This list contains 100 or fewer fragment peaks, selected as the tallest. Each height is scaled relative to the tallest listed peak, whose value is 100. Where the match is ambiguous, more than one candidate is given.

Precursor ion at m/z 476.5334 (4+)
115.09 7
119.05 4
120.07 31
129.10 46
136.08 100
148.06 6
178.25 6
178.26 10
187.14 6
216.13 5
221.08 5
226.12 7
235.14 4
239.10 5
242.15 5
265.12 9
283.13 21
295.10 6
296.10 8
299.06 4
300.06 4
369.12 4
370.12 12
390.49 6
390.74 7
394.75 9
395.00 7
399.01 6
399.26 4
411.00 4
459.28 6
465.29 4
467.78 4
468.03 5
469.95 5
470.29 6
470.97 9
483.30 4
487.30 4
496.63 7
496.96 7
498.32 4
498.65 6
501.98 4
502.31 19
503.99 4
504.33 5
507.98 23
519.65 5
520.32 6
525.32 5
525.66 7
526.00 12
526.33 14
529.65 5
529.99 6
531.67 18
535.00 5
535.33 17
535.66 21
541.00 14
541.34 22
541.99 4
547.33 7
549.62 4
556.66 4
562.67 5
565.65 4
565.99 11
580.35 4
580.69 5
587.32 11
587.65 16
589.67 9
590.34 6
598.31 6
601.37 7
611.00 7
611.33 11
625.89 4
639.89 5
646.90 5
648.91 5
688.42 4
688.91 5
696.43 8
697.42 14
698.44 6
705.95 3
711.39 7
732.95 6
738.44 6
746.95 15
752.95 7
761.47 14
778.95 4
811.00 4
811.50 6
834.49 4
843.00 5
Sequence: KTISKTKGRPKAPQVYT
ID confidence: high, 90%
PTMs: none | Elemental formula: C85H147N25O24 | Theoretical neutral mass: 1902.1051 Da | Bonds covered: 5 of 16 | Measured neutral mass: 1902.104 Da | Termini: one end was not made by the enzyme | Order not shown by the fragments: K1-A12
Annotation: 120.07 is y1+ | 136.08 is Y immonium | 265.12 is y2-H2O+ | 283.13 is y2+ | 465.29 is b13+++ | 507.98 is b14+++ | 541.00 is b15+++ | 541.34 is b5-NH3+ | 648.91 is b12++ | 752.95 is b14-NH3++ | 761.47 is b14++ | 811.00 is b15++ | 811.50 is b15++ isotope

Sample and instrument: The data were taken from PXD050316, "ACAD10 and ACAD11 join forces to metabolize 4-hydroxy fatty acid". The sample originates from Homo sapiens. Sample details: material: cell lysate affinity pull-down; extract: anti-HA pull-down. Protein digestion was performed with Glu-C. Mass spectrometer: Orbitrap Fusion Lumos. Fragmentation method: HCD.